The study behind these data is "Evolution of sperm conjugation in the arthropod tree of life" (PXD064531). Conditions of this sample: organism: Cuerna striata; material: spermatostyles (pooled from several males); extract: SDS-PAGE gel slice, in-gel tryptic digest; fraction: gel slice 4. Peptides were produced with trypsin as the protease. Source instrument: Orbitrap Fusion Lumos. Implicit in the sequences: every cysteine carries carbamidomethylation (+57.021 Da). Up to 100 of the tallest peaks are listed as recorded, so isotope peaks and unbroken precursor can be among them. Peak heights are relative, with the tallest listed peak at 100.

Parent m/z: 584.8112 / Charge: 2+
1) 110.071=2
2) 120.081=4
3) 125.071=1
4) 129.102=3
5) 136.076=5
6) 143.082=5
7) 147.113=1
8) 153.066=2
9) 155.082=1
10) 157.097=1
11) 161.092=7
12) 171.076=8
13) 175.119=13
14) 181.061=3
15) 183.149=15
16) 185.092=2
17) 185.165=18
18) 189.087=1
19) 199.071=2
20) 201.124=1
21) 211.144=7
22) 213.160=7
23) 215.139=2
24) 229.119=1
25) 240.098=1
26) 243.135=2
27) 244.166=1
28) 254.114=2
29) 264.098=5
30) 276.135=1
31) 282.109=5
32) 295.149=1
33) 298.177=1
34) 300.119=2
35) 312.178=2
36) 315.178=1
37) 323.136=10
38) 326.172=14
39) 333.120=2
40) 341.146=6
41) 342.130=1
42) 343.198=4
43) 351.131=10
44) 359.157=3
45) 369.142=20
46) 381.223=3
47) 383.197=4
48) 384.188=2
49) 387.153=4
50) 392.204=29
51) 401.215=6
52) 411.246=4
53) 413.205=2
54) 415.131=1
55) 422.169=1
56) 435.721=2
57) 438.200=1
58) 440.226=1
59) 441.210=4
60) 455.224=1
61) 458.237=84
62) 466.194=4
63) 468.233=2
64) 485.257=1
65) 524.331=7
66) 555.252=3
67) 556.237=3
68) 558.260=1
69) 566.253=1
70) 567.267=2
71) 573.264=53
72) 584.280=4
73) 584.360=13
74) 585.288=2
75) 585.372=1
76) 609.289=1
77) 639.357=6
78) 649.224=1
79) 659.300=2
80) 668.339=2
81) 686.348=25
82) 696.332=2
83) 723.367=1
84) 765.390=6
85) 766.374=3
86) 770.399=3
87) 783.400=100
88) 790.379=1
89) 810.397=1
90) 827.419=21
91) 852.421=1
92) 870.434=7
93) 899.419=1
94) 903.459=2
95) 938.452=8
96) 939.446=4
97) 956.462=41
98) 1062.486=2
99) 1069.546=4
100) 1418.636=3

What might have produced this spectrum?
VIEGMDIVHR
Reliability: 99%

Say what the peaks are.
175.119: y1
312.178: y2
411.246: y3
524.331: y4
639.357: y5
770.399: y6
827.419: y7
956.462: y8
1069.546: y9
213.160: b2
295.149: y2-NH3
810.397: y7-NH3
938.452: y8-H2O
185.165: a2
110.071: imm. H

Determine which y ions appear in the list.
y1, y2, y3, y4, y5, y6, y7, y8 and y9.

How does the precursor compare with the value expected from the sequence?
A theoretical m/z of 584.8108 puts the error at +0.7 ppm.